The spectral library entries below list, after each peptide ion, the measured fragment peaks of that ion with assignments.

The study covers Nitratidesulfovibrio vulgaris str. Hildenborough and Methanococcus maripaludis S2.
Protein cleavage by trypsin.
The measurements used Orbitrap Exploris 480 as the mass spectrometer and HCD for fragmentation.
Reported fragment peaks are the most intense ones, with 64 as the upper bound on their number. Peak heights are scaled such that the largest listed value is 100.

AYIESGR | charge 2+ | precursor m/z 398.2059
561.301;100 "y5"
448.217;62 "y4"
207.114;60 "a2"
136.076;48 "immonium Y"
319.174;24 "y3"
235.109;21 "b2"
129.103;14
322.189;12
175.120;10 "y1"
552.243;9
158.093;8 "y1-NH3"
345.664;7
430.205;7 "y4-H2O"
249.161;7 "internal YI-CO"
724.368;7 "y6"
389.183;5
298.843;4
298.509;4
243.134;4 "internal IE"
281.155;4 "y5++"
302.147;4 "y3-NH3"
209.093;3
329.196;3
457.256;3
215.140;3 "internal IE-CO"
157.134;3
120.081;3
437.214;3
382.211;2
368.171;2
299.178;2
340.672;2
270.195;2
428.263;2
690.314;2
232.141;2 "y2"
115.087;2
444.246;2
147.113;2
544.278;2 "y5-NH3"
277.156;2 "internal YI"
431.194;2 "y4-NH3"
226.119;2
289.097;2
543.291;2 "y5-H2O"
116.071;2
215.115;2 "y2-NH3"
112.087;2 "immonium R-NH3"
240.135;2
411.225;1
680.339;1
370.259;1
102.055;1 "immonium E"
369.143;1
380.180;1
184.109;1
197.129;1
332.161;1
348.192;1 "b3"
371.664;1
248.161;1
682.320;1
240.101;1
556.327;1
Conf.: very strong, 99%